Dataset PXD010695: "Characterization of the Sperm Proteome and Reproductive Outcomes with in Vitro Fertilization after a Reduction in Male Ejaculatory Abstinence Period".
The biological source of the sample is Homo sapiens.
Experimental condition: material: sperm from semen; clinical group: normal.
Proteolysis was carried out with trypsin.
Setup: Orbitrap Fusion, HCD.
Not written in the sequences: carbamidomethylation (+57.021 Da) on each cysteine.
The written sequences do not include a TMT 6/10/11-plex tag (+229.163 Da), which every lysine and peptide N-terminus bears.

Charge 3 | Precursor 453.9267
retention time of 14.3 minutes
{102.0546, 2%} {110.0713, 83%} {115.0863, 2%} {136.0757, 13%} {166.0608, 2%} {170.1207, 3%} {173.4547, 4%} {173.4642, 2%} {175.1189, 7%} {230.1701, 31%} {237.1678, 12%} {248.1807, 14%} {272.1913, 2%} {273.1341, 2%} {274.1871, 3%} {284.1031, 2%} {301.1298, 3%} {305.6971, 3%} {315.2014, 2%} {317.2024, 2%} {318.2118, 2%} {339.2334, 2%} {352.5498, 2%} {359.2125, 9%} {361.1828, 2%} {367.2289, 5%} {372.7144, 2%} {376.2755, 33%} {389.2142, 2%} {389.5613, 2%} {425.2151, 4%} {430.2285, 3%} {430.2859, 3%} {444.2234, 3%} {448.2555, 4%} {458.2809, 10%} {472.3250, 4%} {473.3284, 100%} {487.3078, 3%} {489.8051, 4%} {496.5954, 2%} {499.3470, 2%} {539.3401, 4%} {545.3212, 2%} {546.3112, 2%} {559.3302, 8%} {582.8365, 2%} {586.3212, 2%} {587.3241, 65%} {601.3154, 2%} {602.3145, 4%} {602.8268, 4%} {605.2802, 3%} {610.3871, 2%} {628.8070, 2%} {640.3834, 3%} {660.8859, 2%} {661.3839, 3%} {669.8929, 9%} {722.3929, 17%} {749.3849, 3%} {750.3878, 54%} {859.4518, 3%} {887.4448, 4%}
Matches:
#1 EVEYHPK	firm
Formula: C57[13C]8H100N12[15N]2O17 | Share of listed intensity explained: 78% | Bond coverage: 6 of 6 | Source protein: Dynein axonemal heavy chain 17 (DNAH17, Q9UFH2) | Position in protein: 3518-3524 | Taxon: Homo sapiens
Identified fragments:
376.2755 y1
473.3284 y2
237.1678 y2++
610.3871 y3
305.6971 y3++
359.2125 b1
458.2809 b2
587.3241 b3
750.3878 b4
887.4448 b5
444.2234 b5++
430.2859 a2
559.3302 a3
722.3929 a4
859.4518 a5
448.2555 p-NH3+++
273.1341 int(YH-CO)
301.1298 int(YH)
102.0546 E immonium
110.0713 H immonium
136.0757 Y immonium
230.1701 tag ion